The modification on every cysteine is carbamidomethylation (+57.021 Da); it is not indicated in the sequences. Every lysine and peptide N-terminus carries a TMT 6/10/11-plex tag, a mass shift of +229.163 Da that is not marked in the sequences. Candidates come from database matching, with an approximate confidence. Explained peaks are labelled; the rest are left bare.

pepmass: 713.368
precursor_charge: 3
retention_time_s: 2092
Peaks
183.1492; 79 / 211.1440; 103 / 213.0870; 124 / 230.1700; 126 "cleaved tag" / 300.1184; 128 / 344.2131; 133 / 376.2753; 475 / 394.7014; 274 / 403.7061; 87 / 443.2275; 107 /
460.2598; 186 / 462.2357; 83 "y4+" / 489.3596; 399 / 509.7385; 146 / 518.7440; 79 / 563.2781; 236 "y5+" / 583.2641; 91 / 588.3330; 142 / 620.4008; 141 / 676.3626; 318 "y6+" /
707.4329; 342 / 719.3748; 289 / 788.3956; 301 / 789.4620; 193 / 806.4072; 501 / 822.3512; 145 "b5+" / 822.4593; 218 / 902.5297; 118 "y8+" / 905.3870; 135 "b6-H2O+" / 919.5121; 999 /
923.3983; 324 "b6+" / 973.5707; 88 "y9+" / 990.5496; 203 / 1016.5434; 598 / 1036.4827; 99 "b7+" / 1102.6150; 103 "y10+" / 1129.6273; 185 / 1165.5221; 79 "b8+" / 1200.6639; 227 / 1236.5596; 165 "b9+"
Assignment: TCESDTLEALLLTASER
ID confidence: 98%
Alternative assignments: none in contention
PTMs: only the fixed ones
Theoretical neutral mass: 2137.0776 Da
Protein: UDP-glucose:glycoprotein glucosyltransferase 1 (UGGT1, Q9NYU2)

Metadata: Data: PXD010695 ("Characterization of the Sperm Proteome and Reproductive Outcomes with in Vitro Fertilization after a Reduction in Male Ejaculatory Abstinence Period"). The biological source of the sample is Homo sapiens. Conditions of this sample: material: sperm from semen; clinical group: normal. Digestion protease: trypsin. Instrument and fragmentation method: Orbitrap Fusion, HCD.